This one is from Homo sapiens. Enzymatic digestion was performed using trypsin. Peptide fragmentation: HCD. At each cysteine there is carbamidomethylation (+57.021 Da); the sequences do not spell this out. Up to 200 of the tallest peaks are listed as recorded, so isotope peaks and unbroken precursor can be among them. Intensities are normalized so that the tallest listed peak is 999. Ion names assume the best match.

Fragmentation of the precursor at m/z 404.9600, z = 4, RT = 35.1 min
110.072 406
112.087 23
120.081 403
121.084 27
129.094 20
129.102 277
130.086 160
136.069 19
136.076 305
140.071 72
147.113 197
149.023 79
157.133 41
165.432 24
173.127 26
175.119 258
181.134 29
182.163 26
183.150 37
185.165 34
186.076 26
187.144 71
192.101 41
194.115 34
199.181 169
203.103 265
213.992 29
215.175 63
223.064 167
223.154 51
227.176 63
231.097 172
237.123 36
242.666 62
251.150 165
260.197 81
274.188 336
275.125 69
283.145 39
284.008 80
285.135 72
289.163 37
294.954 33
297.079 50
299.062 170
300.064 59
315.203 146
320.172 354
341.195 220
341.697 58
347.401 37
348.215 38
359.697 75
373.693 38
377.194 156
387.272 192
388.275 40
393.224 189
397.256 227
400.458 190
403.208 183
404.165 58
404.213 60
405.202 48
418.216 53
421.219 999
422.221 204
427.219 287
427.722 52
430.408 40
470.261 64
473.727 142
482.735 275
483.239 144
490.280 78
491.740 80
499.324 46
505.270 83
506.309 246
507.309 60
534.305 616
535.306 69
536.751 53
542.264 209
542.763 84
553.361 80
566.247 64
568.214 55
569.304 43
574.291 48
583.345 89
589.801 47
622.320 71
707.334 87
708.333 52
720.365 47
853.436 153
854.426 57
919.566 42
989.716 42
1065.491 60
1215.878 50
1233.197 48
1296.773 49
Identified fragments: 147.113 is y1 +K | 260.197 is y2 +L | 397.256 is y3 +H | 341.195 is y5(2+) +FH | 853.436 is y7 +GD | 427.219 is y7(2+) | 491.740 is y8(2+) +E | 320.172 is b2 +RY | 421.219 is b3 +T | 534.305 is b4 +L | 542.264 is b9(2+) | 129.102 is y1-H2O | 130.086 is y1-NH3 | 418.216 is y7-H2O(2+) | 482.735 is y8-H2O(2+) | 589.801 is y10-H2O(2+) | 403.208 is b3-H2O | 373.693 is b6-H2O(2+) | 1065.491 is b9-H2O | 393.224 is a3 | 506.309 is a4 | 400.458 is prec-H2O(4+) | 203.103 is int TE-CO | 223.154 is int HL-CO | 231.097 is int TE | 251.150 is int HL | 275.125 is int HH | 285.135 is int FH | 110.072 is imm H | 112.087 is imm R-NH3 | 120.081 is imm F | 136.076 is imm Y | 121.084 is imm F M+1 | 341.697 is y5(2+) M+1 | 404.213 is b3-H2O M+1 | 422.221 is b3 M+1 | 427.722 is y7(2+) M+1 | 483.239 is y8-H2O(2+) M+1 | 507.309 is a4 M+1 | 535.306 is b4 M+1 | 542.763 is b9(2+) M+1
ID: RYTLTEGDFHHLK 99%
PTMs: none
Chemical formula: C73H109N21O21
Calculated mass: 1615.8107 Da
Backbone bonds with an ion: 10 of 12
Observed mass: 1615.811 Da